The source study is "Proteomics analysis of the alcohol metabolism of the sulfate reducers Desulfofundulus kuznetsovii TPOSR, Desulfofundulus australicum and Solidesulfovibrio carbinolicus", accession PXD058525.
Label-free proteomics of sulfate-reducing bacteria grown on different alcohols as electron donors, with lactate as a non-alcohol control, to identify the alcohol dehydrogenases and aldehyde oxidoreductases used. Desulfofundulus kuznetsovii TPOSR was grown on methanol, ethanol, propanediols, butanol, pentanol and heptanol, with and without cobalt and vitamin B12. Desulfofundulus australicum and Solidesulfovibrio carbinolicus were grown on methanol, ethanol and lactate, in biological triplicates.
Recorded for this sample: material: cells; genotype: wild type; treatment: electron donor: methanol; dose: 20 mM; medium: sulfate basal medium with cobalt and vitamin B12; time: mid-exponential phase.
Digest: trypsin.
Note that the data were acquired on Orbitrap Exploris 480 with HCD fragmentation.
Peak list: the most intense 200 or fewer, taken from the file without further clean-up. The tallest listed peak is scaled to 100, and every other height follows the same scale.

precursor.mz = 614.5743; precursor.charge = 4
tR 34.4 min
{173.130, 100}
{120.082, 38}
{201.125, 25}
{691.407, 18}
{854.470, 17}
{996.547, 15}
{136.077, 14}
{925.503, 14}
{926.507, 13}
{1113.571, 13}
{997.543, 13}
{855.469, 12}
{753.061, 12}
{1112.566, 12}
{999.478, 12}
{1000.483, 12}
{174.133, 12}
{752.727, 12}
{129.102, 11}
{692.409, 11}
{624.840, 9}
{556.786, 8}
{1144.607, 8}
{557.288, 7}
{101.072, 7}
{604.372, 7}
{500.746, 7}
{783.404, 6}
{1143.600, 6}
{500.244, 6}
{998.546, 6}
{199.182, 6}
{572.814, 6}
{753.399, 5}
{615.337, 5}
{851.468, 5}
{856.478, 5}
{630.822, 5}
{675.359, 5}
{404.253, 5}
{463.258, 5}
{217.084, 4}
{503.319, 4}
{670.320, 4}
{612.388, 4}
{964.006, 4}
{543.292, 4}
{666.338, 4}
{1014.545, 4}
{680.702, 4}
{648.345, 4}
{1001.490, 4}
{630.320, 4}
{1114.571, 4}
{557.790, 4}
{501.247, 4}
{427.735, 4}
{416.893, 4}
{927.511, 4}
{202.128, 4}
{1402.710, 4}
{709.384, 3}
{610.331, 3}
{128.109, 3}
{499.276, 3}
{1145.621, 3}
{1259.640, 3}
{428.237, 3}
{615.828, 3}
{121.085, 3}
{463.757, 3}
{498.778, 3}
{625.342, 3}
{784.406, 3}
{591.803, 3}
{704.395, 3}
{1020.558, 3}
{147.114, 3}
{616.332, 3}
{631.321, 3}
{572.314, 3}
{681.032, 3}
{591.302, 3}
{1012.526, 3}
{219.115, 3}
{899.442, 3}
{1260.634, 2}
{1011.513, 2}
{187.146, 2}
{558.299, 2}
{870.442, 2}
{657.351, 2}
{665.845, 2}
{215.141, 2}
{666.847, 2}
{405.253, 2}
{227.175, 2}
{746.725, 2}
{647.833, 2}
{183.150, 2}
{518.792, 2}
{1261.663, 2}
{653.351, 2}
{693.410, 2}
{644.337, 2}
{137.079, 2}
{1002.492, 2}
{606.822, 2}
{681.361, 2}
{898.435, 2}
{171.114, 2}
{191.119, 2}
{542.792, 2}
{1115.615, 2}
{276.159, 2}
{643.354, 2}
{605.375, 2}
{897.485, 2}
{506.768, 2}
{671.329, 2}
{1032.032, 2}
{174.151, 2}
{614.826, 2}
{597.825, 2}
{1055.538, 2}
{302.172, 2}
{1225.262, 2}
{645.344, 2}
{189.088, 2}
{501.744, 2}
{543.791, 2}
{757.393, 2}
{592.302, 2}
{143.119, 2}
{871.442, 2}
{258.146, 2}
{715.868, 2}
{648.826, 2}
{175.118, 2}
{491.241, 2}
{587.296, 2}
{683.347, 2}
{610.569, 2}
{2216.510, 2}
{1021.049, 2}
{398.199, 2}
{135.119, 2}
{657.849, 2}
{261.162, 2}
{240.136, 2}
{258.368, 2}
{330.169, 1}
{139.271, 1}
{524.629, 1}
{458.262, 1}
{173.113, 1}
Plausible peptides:
#1 TVTDIGRTPEELFAAYSTVKEK (99%)
Modifications: none; Monoisotopic mass: 2454.2642 Da; Explained intensity: 55%; Backbone bonds with an ion: 13 of 21; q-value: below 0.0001; From protein: FMN-binding glutamate synthase family protein (C3Y92_08075, A0A4P6HPT4)
Peak labels:
ion	m/z
immonium F	120.082
immonium F isotope	121.085
y1-H2O	129.102
immonium Y	136.077
immonium Y isotope	137.079
int IG-CO	143.119
y1	147.114
int IG	171.114
a2	173.130
a2 isotope	174.133
int ST	189.088
int FA-CO	191.119
b2	201.125
b2 isotope	202.128
int TD	217.084
int FA	219.115
y2-H2O	258.146
int LF	261.162
y2	276.159
b3	302.172
int TDI	330.169
y3	404.253
y3 isotope	405.253
y7++	427.735
y7++ isotope	428.237
int TVKE	458.262
y8++	463.258
y8++ isotope	463.757
y9++	498.778
y9++ isotope	499.276
y4	503.319
y10++	572.314
b6	587.296
b11-H2O++	591.302
b11-H2O++ isotope	591.803
b11-H2O++ 2nd isotope	592.302
y5	604.372
y5 isotope	605.375
parent-NH3++++	610.331
b12-H2O++	647.833
b12-NH3++	648.345
y6	691.407
y6 isotope	692.409
y6 2nd isotope	693.410
b14-NH3++	757.393
y7	854.470
y7 isotope	855.469
y7 2nd isotope	856.478
y8	925.503
y8 isotope	926.507
y8 2nd isotope	927.511
y9	996.547
y9 isotope	997.543
y9 2nd isotope	998.546
y10	1143.600
y10 isotope	1144.607